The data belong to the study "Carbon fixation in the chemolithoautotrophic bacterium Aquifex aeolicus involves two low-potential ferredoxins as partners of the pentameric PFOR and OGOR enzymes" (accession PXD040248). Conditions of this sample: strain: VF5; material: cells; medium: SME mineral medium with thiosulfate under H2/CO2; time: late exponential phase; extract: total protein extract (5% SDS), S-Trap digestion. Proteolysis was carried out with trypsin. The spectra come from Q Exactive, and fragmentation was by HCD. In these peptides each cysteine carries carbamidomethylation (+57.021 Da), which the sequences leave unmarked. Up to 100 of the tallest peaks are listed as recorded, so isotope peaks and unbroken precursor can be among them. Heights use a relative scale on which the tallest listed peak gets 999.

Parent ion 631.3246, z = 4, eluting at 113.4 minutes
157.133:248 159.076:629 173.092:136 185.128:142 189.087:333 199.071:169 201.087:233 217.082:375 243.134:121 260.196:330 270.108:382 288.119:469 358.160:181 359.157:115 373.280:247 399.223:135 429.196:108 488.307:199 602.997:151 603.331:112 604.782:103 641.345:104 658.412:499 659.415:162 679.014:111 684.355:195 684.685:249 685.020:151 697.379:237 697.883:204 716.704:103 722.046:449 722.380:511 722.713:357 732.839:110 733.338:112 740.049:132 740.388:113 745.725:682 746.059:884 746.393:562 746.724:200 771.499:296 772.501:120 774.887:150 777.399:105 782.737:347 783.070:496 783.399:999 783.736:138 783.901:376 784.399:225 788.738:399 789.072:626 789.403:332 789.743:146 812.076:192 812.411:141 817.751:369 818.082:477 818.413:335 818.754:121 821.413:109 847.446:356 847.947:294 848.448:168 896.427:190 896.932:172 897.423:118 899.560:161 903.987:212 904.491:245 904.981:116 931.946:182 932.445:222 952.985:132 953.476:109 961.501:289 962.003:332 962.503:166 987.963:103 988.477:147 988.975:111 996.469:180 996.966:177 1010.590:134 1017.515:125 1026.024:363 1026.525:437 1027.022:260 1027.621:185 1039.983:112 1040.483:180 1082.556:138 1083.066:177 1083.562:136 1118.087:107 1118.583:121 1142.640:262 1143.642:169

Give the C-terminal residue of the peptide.
The residue is lysine (K).

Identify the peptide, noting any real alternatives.
ASEALEDLKGDNHDQQLGIDIIK (0.99)

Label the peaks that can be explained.
* 157.133 = int. AL-CO
* 159.076 = b2
* 173.092 = int. EA-CO
* 185.128 = int. AL
* 189.087 = int. SE-CO
* 199.071 = int. SE-H2O
* 201.087 = int. EA
* 217.082 = int. SE
* 243.134 = int. LE
* 260.196 = y2
* 270.108 = b3-H2O
* 288.119 = b3
* 358.160 = int. LED
* 359.157 = b4
* 373.280 = y3
* 399.223 = int. LGID
* 429.196 = int. ALED
* 488.307 = y4
* 602.997 = y16^3
* 603.331 = y16^3 13C
* 641.345 = y17^3
* 658.412 = y6
* 659.415 = y6 13C
* 684.355 = y18^3
* 684.685 = y18^3 13C
* 685.020 = y18^3 13C2
* 697.379 = y12^2
* 697.883 = y12^2 13C
* 722.046 = y19^3
* 722.380 = y19^3 13C
* 722.713 = y19^3 13C2
* 745.725 = y20^3
* 746.059 = y20^3 13C
* 746.393 = y20^3 13C2
* 746.724 = y20^3 13C3
* 771.499 = y7
* 772.501 = y7 13C
* 774.887 = y14-NH3^2
* 783.399 = y14^2
* 783.901 = y14^2 13C
* 784.399 = y14^2 13C2
* 788.738 = y21^3
* 789.072 = y21^3 13C
* 789.403 = y21^3 13C2
* 789.743 = y21^3 13C3
* 817.751 = y22^3
* 818.082 = y22^3 13C
* 818.413 = y22^3 13C2
* 818.754 = y22^3 13C3
* 847.446 = y15^2
* 847.947 = y15^2 13C
* 848.448 = y15^2 13C2
* 899.560 = y8
* 903.987 = y16^2
* 904.491 = y16^2 13C
* 952.985 = y17-NH3^2
* 961.501 = y17^2
* 962.003 = y17^2 13C
* 962.503 = y17^2 13C2
* 1010.590 = y9-NH3
* 1026.024 = y18^2
* 1026.525 = y18^2 13C
* 1027.022 = y18^2 13C2
* 1027.621 = y9
* 1082.556 = y19^2
* 1083.066 = y19^2 13C
* 1083.562 = y19^2 13C2
* 1118.087 = y20^2
* 1118.583 = y20^2 13C
* 1142.640 = y10
* 1143.642 = y10 13C

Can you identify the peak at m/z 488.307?
It is y4 at m/z 488.307: the last 4 residues (DIIK), charge 1+.